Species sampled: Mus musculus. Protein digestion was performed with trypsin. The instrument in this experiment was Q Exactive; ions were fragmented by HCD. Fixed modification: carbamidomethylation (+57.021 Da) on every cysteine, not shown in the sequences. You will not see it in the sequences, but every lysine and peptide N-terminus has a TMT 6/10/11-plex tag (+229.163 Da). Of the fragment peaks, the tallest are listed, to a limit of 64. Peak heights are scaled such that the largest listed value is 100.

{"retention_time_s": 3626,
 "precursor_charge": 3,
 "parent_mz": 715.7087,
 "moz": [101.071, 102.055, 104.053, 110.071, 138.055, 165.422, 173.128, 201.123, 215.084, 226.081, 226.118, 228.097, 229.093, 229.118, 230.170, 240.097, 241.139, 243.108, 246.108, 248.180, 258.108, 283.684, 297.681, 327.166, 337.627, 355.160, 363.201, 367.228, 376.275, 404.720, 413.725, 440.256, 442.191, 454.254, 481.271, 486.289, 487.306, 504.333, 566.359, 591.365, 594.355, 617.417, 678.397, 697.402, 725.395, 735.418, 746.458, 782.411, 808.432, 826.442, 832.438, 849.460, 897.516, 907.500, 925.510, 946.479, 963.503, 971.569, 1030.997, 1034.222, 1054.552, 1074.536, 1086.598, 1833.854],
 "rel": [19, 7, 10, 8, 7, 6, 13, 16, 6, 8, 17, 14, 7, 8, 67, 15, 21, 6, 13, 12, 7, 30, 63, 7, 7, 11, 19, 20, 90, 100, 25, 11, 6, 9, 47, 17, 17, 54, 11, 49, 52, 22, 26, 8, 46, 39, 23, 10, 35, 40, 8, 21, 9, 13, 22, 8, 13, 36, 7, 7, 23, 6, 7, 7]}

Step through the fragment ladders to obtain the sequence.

Neutral precursor mass: 2144.104 Da, from m/z 715.7087 at charge 3+.

Start at 19.018 (water plus a proton) and follow the y series from the C-terminus:
y1 376.275: +357.257 = K(+229.16)
y2 504.333: +128.058 = Q
y3 591.365: +87.032 = S
y4 678.397: +87.032 = S
y5 735.418: +57.021 = G
y6 849.460: +114.042 = N
y7 963.503: +114.043 = N
From the last y ion to the intact peptide (MH+): 1181.61 = an unresolved gap

Take a proton (1.007) as the start and read the b series from the N-terminus:
b1 367.228: +366.221 = H with the terminal +229.16
b2 481.271: +114.043 = N
b3 594.355: +113.084 = L/I
b4 725.395: +131.040 = M
b5 826.442: +101.047 = T
b6 925.510: +99.068 = V
b7 1054.552: +129.042 = E

Between the cleavages of b 1054.552 and y 963.503, by the precursor mass: 128.06 = Q

The peptide that matches is HNLMTVEQNNGSSQK, with a calculated mass of 2144.105 Da. The masses do not tell L from I, so that choice is not read from the ladders.

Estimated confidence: firm
Fragment matches: b5-H2O++ 404.720; y1+ 376.275; whole tag 230.170; b3++ 297.681; y2+ 504.333; b3+ 594.355; y3+ 591.365; b2+ 481.271; b4+ 725.395; b5+ 826.442; y5+ 735.418; b5-H2O+ 808.432; y4+ 678.397; b5++ 413.725; b7+ 1054.552; b6+ 925.510; b2++ 241.139; y6+ 849.460; b1+ 367.228; b4++ 363.201; immonium Q 101.071; y2-NH3+ 487.306; TV internal 201.123; EQ-H2O internal 240.097; TV-CO internal 173.128; b6-H2O+ 907.500; y7+ 963.503; a3+ 566.359; immonium M 104.053; b6-H2O++ 454.254; a6+ 897.516; a4+ 697.402; immonium H 110.071; y7-NH3+ 946.479; VE internal 229.118; y6-NH3+ 832.438; immonium E 102.055; EQ internal 258.108; NN internal 229.093; QN internal 243.108; y8-NH3+ 1074.536